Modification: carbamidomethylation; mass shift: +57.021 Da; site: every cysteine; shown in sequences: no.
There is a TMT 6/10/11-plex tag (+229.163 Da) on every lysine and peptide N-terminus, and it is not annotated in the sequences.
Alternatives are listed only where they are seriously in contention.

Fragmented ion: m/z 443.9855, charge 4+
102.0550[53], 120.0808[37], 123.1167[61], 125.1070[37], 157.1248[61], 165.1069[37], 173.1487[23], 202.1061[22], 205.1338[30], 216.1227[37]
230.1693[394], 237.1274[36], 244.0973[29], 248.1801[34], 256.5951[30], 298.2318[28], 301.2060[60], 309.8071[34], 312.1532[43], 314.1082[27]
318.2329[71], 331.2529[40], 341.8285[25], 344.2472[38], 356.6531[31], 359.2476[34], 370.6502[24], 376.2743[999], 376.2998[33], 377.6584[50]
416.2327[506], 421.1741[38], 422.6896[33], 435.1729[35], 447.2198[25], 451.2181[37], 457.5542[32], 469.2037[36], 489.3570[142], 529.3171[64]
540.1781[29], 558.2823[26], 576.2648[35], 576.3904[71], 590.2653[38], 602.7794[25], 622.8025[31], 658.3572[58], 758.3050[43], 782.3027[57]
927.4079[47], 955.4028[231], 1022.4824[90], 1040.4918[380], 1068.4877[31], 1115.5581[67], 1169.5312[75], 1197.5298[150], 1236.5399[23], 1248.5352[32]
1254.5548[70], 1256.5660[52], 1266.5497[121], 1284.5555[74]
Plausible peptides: no confident match

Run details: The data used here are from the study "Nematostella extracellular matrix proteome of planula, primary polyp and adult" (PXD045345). The specimen is from Nematostella vectensis. Sample details: material: decellularized mesoglea (extracellular matrix). Cleavage enzyme: trypsin. The instrument used was Q Exactive.